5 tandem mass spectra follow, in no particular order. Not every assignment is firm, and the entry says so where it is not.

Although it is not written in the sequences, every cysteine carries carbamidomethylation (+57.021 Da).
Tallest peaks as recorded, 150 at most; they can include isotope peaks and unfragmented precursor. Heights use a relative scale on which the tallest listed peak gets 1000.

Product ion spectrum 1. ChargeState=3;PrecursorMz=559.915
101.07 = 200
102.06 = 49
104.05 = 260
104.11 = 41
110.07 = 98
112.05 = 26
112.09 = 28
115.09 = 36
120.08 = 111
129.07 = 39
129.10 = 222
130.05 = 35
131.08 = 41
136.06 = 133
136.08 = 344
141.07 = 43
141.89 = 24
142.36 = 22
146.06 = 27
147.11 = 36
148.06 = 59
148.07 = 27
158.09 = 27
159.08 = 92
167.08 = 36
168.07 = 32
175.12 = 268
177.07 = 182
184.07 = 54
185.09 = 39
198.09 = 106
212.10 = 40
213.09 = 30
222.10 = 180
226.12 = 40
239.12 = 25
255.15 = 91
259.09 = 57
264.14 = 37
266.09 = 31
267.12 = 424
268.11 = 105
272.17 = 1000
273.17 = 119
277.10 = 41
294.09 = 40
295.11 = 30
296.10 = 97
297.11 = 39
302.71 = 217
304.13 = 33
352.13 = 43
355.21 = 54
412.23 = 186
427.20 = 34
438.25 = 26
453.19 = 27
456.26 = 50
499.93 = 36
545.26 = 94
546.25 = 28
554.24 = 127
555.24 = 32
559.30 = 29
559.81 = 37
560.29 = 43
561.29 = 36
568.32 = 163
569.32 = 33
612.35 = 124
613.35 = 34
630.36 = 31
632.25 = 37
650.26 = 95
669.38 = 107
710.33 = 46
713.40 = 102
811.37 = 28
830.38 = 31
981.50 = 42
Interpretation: MYGTGTGAQTGVTT[+79.9663]PR
Posterior probability: 98%
Mods: phosphorylation on T14 | Elemental formula: C66H109N20O27PS | Cleavages seen: 8 of 15 | Organism: Neurospora crassa | Neutral mass: 1676.723 Da
Fragment assignments: y1 at 175.12, y2 at 272.17, y4 at 554.24, y6 at 710.33, y7 at 811.37, b2 at 295.11, b3 at 352.13, b4 at 453.19, y1-NH3 at 158.09, y2-NH3 at 255.15, y3-H3PO4 at 355.21, y4-H3PO4 at 456.26, y6-H3PO4 at 612.35, y7-H3PO4 at 713.40, b2-H2O at 277.10, b7-H2O at 650.26, a2 at 267.12, int GA at 129.07, int GT-CO at 131.08, int GT-H2O at 141.07, int GT at 159.08, Imm-Q at 101.07, Imm-M at 104.05, Imm-R-NH3 at 112.09, Imm-Y at 136.08, y2 M+1 at 273.17, y4 M+1 at 555.24, y6-H3PO4 M+1 at 613.35

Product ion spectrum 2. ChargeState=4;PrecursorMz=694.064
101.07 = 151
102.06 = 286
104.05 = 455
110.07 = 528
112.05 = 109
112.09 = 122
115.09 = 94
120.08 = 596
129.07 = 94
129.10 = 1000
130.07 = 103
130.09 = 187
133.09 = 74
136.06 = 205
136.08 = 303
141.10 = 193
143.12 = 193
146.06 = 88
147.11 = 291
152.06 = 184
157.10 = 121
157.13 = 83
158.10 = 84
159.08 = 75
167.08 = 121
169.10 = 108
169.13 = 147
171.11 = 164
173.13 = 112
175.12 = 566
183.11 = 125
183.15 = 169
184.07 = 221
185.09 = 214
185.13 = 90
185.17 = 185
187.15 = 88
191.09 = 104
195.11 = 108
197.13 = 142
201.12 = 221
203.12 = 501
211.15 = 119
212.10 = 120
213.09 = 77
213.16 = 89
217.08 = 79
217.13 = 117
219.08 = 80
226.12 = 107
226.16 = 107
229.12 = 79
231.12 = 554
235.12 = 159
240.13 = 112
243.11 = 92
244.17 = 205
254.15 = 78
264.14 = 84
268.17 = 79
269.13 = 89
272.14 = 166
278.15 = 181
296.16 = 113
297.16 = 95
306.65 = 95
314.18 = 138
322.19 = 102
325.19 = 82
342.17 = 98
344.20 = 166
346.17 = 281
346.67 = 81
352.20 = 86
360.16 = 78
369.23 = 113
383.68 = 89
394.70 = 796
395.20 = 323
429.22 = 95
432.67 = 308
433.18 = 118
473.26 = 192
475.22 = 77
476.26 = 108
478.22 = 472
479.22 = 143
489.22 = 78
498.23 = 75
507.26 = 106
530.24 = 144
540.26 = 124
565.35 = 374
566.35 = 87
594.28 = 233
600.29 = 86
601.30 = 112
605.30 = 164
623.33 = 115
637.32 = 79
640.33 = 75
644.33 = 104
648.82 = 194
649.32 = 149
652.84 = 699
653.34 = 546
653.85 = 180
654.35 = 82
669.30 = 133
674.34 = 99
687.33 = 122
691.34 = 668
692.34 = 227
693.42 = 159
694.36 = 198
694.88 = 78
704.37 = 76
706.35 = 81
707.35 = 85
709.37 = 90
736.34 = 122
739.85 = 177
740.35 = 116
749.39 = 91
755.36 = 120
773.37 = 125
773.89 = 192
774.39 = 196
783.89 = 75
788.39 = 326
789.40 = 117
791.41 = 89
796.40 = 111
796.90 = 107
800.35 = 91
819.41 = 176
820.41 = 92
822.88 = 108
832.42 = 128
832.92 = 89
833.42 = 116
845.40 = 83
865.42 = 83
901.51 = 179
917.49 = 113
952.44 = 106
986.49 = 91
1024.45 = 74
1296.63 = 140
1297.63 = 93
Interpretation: AQS[+79.9663]LAGHRPSSTELEISEMEAM[+15.9949]FR
Posterior probability: 60%
Other candidates: AQSLAGHRPS[+79.9663]STELEISEMEAM[+15.9949]FR [10%]; AQSLAGHRPSS[+79.9663]TELEISEMEAM[+15.9949]FR [10%]; AQSLAGHRPSST[+79.9663]ELEISEMEAM[+15.9949]FR [5%]
Organism: Neurospora crassa | Neutral mass: 2772.227 Da
Fragment assignments, taking the likeliest candidate: y1 at 175.12, y2 at 322.19, y3²⁺ at 235.12, y4 at 540.26, y5 at 669.30, y6 at 800.35, b15²⁺ at 822.88, y4-CH4SO at 476.26, y5-CH4SO at 605.30, y6-CH4SO at 736.34, b3-H3PO4 at 269.13, b14-H3PO4²⁺ at 709.37, b15-H3PO4²⁺ at 773.89, Imm-Q at 101.07, Imm-E at 102.06, Imm-M at 104.05, Imm-H at 110.07, Imm-R-NH3 at 112.09, Imm-F at 120.08, b15-H3PO4²⁺ M+1 at 774.39

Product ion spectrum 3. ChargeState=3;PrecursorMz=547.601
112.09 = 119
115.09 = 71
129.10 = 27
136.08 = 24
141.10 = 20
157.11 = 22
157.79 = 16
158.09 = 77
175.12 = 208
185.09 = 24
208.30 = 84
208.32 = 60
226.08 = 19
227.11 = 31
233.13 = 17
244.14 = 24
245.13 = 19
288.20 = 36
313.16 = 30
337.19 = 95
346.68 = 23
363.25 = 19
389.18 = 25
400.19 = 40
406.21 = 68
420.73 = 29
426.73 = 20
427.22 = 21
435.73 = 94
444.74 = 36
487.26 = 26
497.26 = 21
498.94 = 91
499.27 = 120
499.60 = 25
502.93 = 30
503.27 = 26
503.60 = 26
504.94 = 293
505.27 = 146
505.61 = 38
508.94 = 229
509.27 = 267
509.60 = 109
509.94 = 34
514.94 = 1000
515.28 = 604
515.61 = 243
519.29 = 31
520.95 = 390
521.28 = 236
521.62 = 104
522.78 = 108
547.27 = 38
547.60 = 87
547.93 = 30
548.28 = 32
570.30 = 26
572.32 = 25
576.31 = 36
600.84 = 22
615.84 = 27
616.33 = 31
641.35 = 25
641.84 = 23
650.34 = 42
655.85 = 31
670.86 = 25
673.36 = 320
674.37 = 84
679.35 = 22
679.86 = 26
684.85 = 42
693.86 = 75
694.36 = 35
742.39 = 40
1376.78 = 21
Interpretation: RSS[+79.9663]SVAGSRPGLSGSR
Posterior probability: 80%
Other candidates: RSSS[+79.9663]VAGSRPGLSGSR [15%]
Organism: Neurospora crassa | Neutral mass: 1639.781 Da
Fragment assignments, taking the likeliest candidate: y1 at 175.12, y4 at 406.21, y5 at 519.29, y6 at 576.31, y7 at 673.36, y7²⁺ at 337.19, y10²⁺ at 487.26, y11²⁺ at 522.78, y12²⁺ at 572.32, y13²⁺ at 615.84, b2 at 244.14, y1-H2O at 157.11, y1-NH3 at 158.09, y2-NH3 at 245.13, y4-NH3 at 389.18, y14-H3PO4²⁺ at 650.34, y15-H3PO4²⁺ at 693.86, b2-NH3 at 227.11, b3-H3PO4 at 313.16, b4-H3PO4 at 400.19, b5-H3PO4 at 499.27, b6-H3PO4 at 570.30, b9-H3PO4²⁺ at 435.73, b14-H3PO4²⁺ at 641.35, b15-H3PO4²⁺ at 684.85, precursor-H3PO4³⁺ at 514.94, precursor³⁺ at 547.60, Imm-R-NH3 at 112.09, precursor-H3PO4³⁺ M+1 at 515.28, precursor-H3PO4³⁺ M+2 at 515.61, precursor³⁺ M+1 at 547.93, y13²⁺ M+1 at 616.33, b14-H3PO4²⁺ M+1 at 641.84, y7 M+1 at 674.37, y15-H3PO4²⁺ M+1 at 694.36

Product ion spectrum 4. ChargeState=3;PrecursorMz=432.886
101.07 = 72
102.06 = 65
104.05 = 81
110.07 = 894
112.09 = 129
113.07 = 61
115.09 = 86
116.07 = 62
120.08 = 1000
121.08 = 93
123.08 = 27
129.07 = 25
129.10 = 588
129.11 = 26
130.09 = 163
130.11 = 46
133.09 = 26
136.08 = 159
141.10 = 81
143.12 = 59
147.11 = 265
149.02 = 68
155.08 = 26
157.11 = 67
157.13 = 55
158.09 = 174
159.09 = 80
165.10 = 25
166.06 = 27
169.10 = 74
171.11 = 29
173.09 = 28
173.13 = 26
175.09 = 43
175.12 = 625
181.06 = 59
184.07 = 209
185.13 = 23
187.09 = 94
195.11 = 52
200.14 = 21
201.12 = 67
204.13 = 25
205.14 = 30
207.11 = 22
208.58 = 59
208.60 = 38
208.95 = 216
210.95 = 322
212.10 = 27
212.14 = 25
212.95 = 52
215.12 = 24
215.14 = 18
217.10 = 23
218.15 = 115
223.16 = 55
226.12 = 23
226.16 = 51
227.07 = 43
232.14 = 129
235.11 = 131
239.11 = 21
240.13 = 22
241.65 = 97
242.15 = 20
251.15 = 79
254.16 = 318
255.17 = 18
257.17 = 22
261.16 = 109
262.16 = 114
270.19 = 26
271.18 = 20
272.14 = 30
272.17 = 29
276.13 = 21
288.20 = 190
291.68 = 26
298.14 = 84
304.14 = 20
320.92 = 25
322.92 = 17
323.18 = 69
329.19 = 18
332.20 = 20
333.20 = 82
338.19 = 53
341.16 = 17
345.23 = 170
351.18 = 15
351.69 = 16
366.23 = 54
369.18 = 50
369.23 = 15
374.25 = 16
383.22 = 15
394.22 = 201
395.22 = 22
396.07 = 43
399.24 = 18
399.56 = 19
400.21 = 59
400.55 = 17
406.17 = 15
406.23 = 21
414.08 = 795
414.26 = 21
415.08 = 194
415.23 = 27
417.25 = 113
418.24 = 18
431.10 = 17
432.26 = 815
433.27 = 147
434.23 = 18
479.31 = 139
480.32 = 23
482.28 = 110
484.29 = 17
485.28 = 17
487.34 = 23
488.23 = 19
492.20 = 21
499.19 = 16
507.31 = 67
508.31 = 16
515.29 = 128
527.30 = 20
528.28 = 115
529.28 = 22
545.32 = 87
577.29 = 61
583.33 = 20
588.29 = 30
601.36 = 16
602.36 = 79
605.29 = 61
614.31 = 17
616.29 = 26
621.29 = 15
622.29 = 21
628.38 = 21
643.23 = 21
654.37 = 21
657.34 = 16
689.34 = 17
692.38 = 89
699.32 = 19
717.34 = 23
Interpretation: RPS[+79.9663]AIFQELR
Posterior probability: 99%
Mods: phosphorylation on S3 | Elemental formula: C54H90N17O18P | Cleavages seen: 6 of 9 | Organism: Neurospora crassa | Neutral mass: 1295.636 Da
Fragment assignments: y1 at 175.12, y2 at 288.20, y3 at 417.25, y5 at 692.38, b2 at 254.16, b4 at 492.20, b5 at 605.29, y1-H2O at 157.11, y1-NH3 at 158.09, y2-H2O at 270.19, y2-NH3 at 271.18, y3-H2O at 399.24, y3-NH3 at 400.21, y4-H2O at 527.30, y4-NH3 at 528.28, b3-H3PO4 at 323.18, b4-H3PO4 at 394.22, b5-H3PO4 at 507.31, b6-H3PO4 at 654.37, a1 at 129.11, a5 at 577.29, Imm-Q at 101.07, Imm-E at 102.06, Imm-R-NH3 at 112.09, Imm-F at 120.08, Imm-F M+1 at 121.08, b2 M+1 at 255.17, b4-H3PO4 M+1 at 395.22, b5-H3PO4 M+1 at 508.31, y4-NH3 M+1 at 529.28

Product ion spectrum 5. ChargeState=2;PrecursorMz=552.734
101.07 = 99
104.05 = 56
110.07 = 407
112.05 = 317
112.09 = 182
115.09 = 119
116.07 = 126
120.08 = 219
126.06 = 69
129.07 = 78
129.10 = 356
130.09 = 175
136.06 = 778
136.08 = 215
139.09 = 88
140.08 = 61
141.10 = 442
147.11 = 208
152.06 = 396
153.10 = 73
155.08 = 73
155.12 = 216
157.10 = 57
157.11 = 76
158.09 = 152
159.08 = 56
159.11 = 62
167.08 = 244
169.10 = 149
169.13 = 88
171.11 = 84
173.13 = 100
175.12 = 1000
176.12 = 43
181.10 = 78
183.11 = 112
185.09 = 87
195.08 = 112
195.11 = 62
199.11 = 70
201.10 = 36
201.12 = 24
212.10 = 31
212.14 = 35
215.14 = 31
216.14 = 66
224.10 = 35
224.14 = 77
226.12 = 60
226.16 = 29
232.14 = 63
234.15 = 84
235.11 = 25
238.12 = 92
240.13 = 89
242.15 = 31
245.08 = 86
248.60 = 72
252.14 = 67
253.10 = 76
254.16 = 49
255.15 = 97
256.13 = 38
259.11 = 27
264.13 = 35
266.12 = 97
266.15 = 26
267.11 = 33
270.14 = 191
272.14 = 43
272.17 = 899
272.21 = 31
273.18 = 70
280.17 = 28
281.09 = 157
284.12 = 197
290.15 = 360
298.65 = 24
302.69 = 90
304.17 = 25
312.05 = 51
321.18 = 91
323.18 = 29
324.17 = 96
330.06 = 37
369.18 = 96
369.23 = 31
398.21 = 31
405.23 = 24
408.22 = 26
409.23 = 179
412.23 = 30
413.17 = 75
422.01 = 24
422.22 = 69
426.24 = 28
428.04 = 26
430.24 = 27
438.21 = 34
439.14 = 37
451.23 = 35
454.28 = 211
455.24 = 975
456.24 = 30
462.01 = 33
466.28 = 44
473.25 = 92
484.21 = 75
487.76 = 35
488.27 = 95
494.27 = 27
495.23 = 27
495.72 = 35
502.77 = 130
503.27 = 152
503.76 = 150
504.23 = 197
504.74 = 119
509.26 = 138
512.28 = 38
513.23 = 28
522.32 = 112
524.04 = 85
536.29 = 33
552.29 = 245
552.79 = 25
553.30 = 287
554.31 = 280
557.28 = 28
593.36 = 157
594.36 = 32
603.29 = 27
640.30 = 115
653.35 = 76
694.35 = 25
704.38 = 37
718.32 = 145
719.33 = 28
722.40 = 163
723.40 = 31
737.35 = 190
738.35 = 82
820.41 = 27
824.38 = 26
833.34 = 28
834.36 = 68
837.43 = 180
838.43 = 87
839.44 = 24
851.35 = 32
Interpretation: S[+79.9663]LSPMSTSSK
Posterior probability: 85%
Other candidates: SLS[+79.9663]PMSTSSK [5%]
Mods: phosphorylation on S1 | Elemental formula: C41H74N11O20PS | Cleavages seen: 8 of 9 | Organism: Neurospora crassa | Neutral mass: 1103.453 Da
Fragment assignments, taking the likeliest candidate: y1 at 147.11, y2 at 234.15, y3 at 321.18, y4 at 422.22, y5 at 509.26, y6 at 640.30, y7 at 737.35, y7²⁺ at 369.18, y8 at 824.38, b2 at 281.09, y1-H2O at 129.10, y1-NH3 at 130.09, y2-H2O at 216.14, b2-H3PO4 at 183.11, b3-H3PO4 at 270.14, a2 at 253.10, Imm-M at 104.05, y7 M+1 at 738.35

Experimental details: The sample was taken from Neurospora crassa. The digestion used trypsin. The mass spectrometer was Q Exactive.